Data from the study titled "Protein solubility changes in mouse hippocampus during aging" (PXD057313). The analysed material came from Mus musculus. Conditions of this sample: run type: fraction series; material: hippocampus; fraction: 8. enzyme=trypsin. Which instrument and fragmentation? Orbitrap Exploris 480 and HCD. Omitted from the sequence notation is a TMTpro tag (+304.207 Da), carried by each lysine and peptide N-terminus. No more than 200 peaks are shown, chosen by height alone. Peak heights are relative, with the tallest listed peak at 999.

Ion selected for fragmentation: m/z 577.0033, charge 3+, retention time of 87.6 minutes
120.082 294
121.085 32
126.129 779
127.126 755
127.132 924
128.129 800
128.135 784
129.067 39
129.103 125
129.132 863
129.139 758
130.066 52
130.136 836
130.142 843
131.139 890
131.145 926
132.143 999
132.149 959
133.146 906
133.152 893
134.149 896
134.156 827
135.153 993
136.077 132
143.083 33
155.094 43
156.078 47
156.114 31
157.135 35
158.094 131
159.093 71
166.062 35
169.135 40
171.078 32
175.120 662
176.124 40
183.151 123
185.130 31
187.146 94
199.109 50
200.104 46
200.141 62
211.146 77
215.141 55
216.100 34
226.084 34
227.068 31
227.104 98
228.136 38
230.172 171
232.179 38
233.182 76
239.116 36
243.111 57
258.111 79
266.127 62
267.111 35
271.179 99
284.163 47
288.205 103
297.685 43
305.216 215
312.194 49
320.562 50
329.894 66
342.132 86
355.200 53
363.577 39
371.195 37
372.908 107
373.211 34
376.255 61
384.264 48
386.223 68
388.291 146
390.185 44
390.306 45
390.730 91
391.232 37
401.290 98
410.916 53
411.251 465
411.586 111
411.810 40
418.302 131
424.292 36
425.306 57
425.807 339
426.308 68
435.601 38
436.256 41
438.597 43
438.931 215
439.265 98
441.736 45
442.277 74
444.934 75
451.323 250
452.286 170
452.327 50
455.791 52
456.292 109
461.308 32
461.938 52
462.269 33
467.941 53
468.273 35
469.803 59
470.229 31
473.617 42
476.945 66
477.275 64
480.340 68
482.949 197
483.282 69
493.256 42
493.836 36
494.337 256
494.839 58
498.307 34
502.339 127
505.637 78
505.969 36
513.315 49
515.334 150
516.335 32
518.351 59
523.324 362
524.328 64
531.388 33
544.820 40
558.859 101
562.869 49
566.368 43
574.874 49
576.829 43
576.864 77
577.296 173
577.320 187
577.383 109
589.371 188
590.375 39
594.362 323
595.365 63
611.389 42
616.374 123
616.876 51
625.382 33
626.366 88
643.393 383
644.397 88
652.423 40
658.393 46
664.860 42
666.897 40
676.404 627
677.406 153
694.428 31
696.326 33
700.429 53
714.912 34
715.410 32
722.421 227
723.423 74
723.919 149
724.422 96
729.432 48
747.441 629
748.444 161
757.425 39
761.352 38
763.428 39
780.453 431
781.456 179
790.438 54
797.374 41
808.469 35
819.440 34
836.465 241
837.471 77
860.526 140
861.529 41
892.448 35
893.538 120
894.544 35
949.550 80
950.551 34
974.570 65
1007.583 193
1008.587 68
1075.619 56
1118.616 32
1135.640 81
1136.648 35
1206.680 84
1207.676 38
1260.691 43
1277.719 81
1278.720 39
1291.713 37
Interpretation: FAAQNLHQNLIR (0.99)
Calculated mass: 1727.9756 Da; Error: +7.2 ppm; Matched intensity: 67%; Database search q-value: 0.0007; Protein's organism: Mus musculus; Observed mass: 1727.988 Da
Ion assignments: {"175.12": "y1", "288.21": "y2", "401.29": "y3", "515.33": "y4", "643.39": "y5", "780.45": "y6", "390.73": "y6^2", "893.54": "y7", "1007.58": "y8", "1135.64": "y9", "1206.68": "y10", "1277.72": "y11", "452.29": "b1", "523.32": "b2", "594.36": "b3", "722.42": "b4", "836.47": "b5", "949.55": "b6", "664.86": "b9^2", "158.09": "y1-17", "271.18": "y2-17", "384.26": "y3-17", "498.31": "y4-17", "626.37": "y5-17", "763.43": "y6-17", "1118.62": "y9-17", "1260.69": "y11-17", "819.44": "b5-17", "424.29": "a1", "566.37": "a3", "694.43": "a4", "808.47": "a5", "493.26": "int QNLH", "120.08": "imm(F)", "305.22": "tag ion", "126.13": "tag reporter", "127.13": "tag reporter", "127.13": "tag reporter", "128.13": "tag reporter", "128.14": "tag reporter", "129.13": "tag reporter", "129.14": "tag reporter", "130.14": "tag reporter", "130.14": "tag reporter", "131.14": "tag reporter", "131.15": "tag reporter", "132.14": "tag reporter", "132.15": "tag reporter", "133.15": "tag reporter", "133.15": "tag reporter", "134.15": "tag reporter", "134.16": "tag reporter", "135.15": "tag reporter", "121.09": "imm(F) M+1", "176.12": "y1 M+1", "391.23": "y6^2 M+1", "516.34": "y4 M+1", "524.33": "b2 M+1", "595.37": "b3 M+1", "644.40": "y5 M+1", "723.42": "b4 M+1", "781.46": "y6 M+1", "837.47": "b5 M+1", "894.54": "y7 M+1", "950.55": "b6 M+1", "1008.59": "y8 M+1", "1136.65": "y9 M+1", "1207.68": "y10 M+1", "1278.72": "y11 M+1"}